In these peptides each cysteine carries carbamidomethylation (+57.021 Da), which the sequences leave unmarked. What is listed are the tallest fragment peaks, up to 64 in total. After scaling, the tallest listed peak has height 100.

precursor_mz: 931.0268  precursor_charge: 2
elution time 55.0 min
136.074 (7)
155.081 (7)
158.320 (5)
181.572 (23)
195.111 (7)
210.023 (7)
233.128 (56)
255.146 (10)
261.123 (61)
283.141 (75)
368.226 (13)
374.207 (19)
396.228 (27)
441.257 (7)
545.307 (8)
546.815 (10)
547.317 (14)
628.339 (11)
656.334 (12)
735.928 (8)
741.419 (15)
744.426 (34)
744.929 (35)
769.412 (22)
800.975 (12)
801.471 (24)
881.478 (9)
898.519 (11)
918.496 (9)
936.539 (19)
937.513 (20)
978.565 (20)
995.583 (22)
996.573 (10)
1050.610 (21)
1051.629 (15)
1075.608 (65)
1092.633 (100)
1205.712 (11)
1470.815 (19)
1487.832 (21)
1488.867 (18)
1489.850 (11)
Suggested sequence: PYLPGQLPPPPLYRPR
Confidence: highly likely, 90%
Error: -1.1 ppm; Intensity explained: 73%; Cleavages seen: 7 of 15; From protein: Opiorphin prepropeptide (OPRPN, Q99935); Protein positions: 28-43; Organism: Homo sapiens; Neutral mass: 1860.039 Da; Residues whose order the peaks leave open: P1-Y2, P4-Q6, P11-R16
Fragment annotation: 1092.633 (y9), 283.141 (PGQ internal), 1075.608 (y9-NH3), 261.123 (b2), 233.128 (a2), 744.929 (y13 2+ isotope), 744.426 (y13 2+), 801.471 (y6), 769.412 (b7), 995.583 (y8), 1487.832 (y13), 978.565 (y8-NH3), 1470.815 (y13-NH3), 374.207 (b3), 547.317 (y9 2+ isotope), 656.334 (b6), 800.975 (y14 2+), 898.519 (y7), 1205.712 (y10), 546.815 (y9 2+), 255.146 (y2-NH3), 735.928 (y13-NH3 2+), 136.074 (imm Y), 155.081 (PG internal), 195.111 (PP internal)

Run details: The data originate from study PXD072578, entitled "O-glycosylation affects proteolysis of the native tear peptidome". The sample under study is from Homo sapiens. The sample: material: tear fluid; extract: endogenous peptides (10 kDa filtrate). Data were acquired on peptides that had not been treated with a protease. MS2 spectra: HCD, acquired on Orbitrap Eclipse.